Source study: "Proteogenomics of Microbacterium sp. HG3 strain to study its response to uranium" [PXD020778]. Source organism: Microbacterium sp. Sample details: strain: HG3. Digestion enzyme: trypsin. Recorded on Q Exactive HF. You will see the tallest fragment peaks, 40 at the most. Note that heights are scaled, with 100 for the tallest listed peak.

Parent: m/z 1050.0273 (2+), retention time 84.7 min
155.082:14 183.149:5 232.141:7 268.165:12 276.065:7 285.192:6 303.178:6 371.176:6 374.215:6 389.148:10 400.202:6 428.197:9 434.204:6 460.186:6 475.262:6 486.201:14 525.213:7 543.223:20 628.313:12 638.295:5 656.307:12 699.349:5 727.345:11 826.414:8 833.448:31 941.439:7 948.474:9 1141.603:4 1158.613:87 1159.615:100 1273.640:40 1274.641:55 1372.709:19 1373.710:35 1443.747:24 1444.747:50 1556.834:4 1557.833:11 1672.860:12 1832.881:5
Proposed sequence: GPLC(cam)DIAVDPIDGTSLTAAGR
Probability: 99%
Not ruled out: nothing close
PTMs: carbamidomethylation on C4
Error: +1.7 ppm
Bond coverage: 14 of 20
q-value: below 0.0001
Neutral mass: 2098.040 Da
Order taken from the database: G1-P2, P10-I11, G13-L16, G20-R21
Assigned peaks: 155.08 (b2), 232.14 (y2), 268.17 (b3), 276.07 (int C(cam)D), 303.18 (y3), 371.18 (int PLC(cam)), 374.22 (y4), 389.15 (int LC(cam)D), 400.20 (a4), 428.20 (b4), 460.19 (int C(cam)DIA), 475.26 (y5), 486.20 (int PLC(cam)D), 525.21 (b5-H2O), 543.22 (b5), 628.31 (y13-H2O++), 638.30 (b6-H2O), 656.31 (b6), 699.35 (a7), 727.35 (b7), 826.41 (b8), 833.45 (y9), 941.44 (b9), 948.47 (y10), 1158.61 (y12), 1159.62 (y12 isotope), 1273.64 (y13), 1274.64 (y13 isotope), 1372.71 (y14), 1443.75 (y15), 1556.83 (y16)